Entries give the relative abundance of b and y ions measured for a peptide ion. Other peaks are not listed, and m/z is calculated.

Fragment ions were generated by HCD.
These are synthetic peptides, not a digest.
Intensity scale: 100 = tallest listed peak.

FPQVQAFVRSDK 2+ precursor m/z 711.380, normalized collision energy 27
<peaks>
1275.648;5 b11
1177.632;19 y10
1160.621;4 b10
1073.589;2 b9
1049.574;27 y9
950.505;39 y8
917.488;3 b8
822.447;25 y7
818.420;3 b7
751.410;15 y6
671.351;7 b6
637.846;100 y11++
604.341;7 y5
600.314;9 b5
589.320;23 y10++
580.814;24 b10++
537.298;2 b9++
525.291;1 y9++
505.273;10 y4
475.756;1 y8++
472.255;20 b4
373.187;17 b3
349.172;4 y3
262.140;2 y2
245.128;11 b2
147.113;5 y1
</peaks>

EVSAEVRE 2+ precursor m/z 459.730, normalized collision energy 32
<peaks>
789.410;3 y7
690.342;100 y6
603.310;27 y5
532.273;45 y4
403.230;38 y3
387.187;1 b4
386.203;3 b7++
304.162;10 y2
302.158;2 y5++
229.118;6 b2
</peaks>

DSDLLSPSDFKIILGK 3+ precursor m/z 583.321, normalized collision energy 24
<peaks>
1204.694;2 y11
1117.662;5 y10
1020.609;1 y9
818.550;2 y7
773.448;35 y14++
715.935;22 y13++
659.392;78 y12++
631.293;1 b6
602.850;100 y11++
559.334;43 y10++
544.261;8 b5
510.808;1 y9++
431.177;18 b4
409.779;2 y7++
318.093;32 b3
317.218;2 y3
204.134;2 y2
203.066;11 b2
</peaks>

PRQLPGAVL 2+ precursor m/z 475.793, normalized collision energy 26
<peaks>
819.484;30 b8
720.415;100 b7
649.378;7 b6
495.304;15 b4
456.282;9 y5
410.245;26 b8++
360.711;68 b7++
325.193;7 b6++
254.161;1 b2
231.170;16 y2
132.102;14 y1
</peaks>

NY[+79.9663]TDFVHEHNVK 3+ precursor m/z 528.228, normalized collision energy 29
<peaks>
1009.521;3 y8
862.453;11 y7
820.291;2 b6
763.385;46 y6
734.816;51 y11++
721.223;5 b5
718.785;2 b11++
669.251;11 b10++
626.326;28 y5
613.302;100 y10++
612.229;10 b9++
574.154;8 b4
562.778;57 y9++
505.264;46 y8++
497.283;21 y4
459.128;2 b3
431.730;21 y7++
382.196;35 y6++
360.224;7 y3
358.080;30 b2
246.181;11 y2
147.113;24 y1
</peaks>

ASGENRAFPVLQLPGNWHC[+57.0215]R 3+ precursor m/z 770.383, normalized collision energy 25
<peaks>
1383.738;13 b13
1280.632;2 y10
1270.654;11 b12
1167.548;6 y9
1142.595;9 b11
1039.489;11 y8
1029.511;17 b10
926.405;100 y7
833.390;21 b8
829.352;6 y6
738.880;4 y12++
692.373;23 b13++
640.819;4 y10++
635.831;42 b12++
584.277;2 y9++
571.801;21 b11++
520.248;8 y8++
515.259;13 b10++
472.209;4 y3
465.725;9 b9++
463.706;47 y7++
417.199;2 b8++
335.150;4 y2
</peaks>

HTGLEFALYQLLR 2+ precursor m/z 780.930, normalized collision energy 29
<peaks>
1423.794;31 y12
1386.742;3 b12
1322.747;65 y11
1273.658;1 b11
1265.725;6 y10
1160.573;3 b10
1152.641;24 y9
1032.515;3 b9
1023.599;26 y8
876.530;21 y7
869.452;7 b8
805.493;16 y6
756.367;7 b7
712.401;3 y12++
692.409;16 y5
685.330;7 b6
538.262;19 b5
529.346;7 y4
409.219;19 b4
401.287;4 y3
296.135;7 b3
288.203;4 y2
239.114;100 b2
175.119;13 y1
</peaks>

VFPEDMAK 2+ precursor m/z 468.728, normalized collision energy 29
<peaks>
837.381;4 y7
690.313;100 y6
593.260;8 y5
464.217;9 y4
419.194;6 y7++
349.190;6 y3
345.660;66 y6++
247.144;16 b2
218.150;2 y2
147.113;8 y1
</peaks>

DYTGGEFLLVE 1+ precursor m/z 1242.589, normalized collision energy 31
<peaks>
996.467;37 b9
883.383;95 b8
770.299;100 b7
623.231;77 b6
494.188;25 b5
437.167;10 b4
380.145;28 b3
360.213;7 y3
279.098;18 b2
247.129;17 y2
148.060;3 y1
</peaks>